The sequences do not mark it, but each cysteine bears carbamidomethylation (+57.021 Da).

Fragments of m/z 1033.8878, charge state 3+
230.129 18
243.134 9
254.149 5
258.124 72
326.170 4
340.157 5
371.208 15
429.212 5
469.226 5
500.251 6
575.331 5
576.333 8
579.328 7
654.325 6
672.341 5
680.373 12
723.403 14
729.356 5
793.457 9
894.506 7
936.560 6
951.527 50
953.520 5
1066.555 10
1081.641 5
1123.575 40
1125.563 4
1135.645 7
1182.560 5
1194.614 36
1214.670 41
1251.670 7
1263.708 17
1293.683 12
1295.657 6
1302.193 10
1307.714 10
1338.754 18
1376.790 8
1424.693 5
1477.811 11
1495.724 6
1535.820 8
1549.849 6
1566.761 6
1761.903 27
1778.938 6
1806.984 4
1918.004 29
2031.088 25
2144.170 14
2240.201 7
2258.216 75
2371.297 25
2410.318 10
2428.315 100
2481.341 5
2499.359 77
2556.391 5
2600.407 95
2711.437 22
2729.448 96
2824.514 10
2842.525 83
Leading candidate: AWLETAGINILRPELEVAGDGTLTSFAVR
Confidence: 99%
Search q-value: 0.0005
Source protein: Aminopeptidase N (pepN5, A0ABY3Z653)
Position in protein: 447-475
Species: Streptomyces rimosus
Stretches of unproven order: A1-W2, P13-E14, L15-E16, S25-R29
Labelled peaks:
- y5, 579.33
- y6, 680.37
- y7, 793.46
- y8, 894.51
- y9, 951.53
- y10, 1066.56
- y11, 1123.58
- y12, 1194.61
- y13, 1293.68
- y15, 1535.82
- y17, 1761.90
- y18, 1918.00
- y19, 2031.09
- y20, 2144.17
- y21, 2258.22
- y22, 2371.30
- y23, 2428.32
- y23 2+, 1214.67
- y24, 2499.36
- y25, 2600.41
- y26, 2729.45
- y27, 2842.53
- b2, 258.12
- b3, 371.21
- b4, 500.25
- b6, 672.34
- b7, 729.36
- b12, 1338.75
- b16, 1806.98
- b17 2+, 953.52
- y21-H2O, 2240.20
- y23-H2O, 2410.32
- y24-H2O, 2481.34
- y26-H2O, 2711.44
- y27-H2O, 2824.51
- b6-H2O, 654.33
- a2, 230.13
- LE internal, 243.13
- WLE internal, 429.21

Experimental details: organism=Streptomyces rimosus subsp. rimosus. For digestion, trypsin was used. Note that the instrument was Q Exactive HF. Where isotope peaks gave a fragment's charge, it was converted to its singly charged m/z.